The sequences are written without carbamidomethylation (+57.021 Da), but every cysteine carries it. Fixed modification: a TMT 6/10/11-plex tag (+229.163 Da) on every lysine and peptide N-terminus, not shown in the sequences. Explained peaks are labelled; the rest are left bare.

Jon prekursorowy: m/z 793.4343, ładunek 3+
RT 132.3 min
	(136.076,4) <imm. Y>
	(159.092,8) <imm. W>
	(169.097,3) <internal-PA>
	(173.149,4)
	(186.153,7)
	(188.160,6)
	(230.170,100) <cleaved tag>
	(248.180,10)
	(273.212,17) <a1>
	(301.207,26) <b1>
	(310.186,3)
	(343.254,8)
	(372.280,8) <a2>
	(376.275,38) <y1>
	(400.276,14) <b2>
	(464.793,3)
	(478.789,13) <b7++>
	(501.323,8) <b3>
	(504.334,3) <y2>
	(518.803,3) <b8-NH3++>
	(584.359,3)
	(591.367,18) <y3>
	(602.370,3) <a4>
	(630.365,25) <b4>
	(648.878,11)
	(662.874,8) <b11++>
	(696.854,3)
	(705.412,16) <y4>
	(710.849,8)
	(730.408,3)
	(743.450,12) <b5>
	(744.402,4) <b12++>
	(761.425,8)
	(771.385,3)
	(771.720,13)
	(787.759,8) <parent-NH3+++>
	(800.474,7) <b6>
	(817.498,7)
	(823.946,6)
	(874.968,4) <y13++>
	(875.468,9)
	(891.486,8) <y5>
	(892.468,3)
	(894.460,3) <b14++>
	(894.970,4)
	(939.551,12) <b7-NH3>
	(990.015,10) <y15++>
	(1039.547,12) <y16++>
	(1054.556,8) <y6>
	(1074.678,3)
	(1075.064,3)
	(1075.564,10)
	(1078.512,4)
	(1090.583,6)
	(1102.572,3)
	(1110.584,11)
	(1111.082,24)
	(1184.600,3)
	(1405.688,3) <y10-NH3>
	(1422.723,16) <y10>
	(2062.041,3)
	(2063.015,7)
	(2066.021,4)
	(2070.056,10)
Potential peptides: {"AVTELGRPAAEYWNSQK": "99%"}
Mods: only the fixed ones; Formula: C101[13C]8H170N26[15N]2O31; Monoisotopic mass: 2377.2796 Da; Mass error: +0.6 ppm; Bonds covered: 13 of 16; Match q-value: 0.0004; Taxon: Homo sapiens; Observed mass: 2377.281 Da; Stretches of unproven order: P8-E11

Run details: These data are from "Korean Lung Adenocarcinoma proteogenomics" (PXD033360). The biological source of the sample is Homo sapiens. Sample details: material: lung tissue; clinical group: never-smoker lung adenocarcinoma without EGFR or ALK alteration; extract: tryptic peptides, high-pH reversed-phase fraction, global proteome; fraction: 5. Protein digestion was performed with trypsin. For these measurements the instrument was Q Exactive and fragmentation was done by HCD.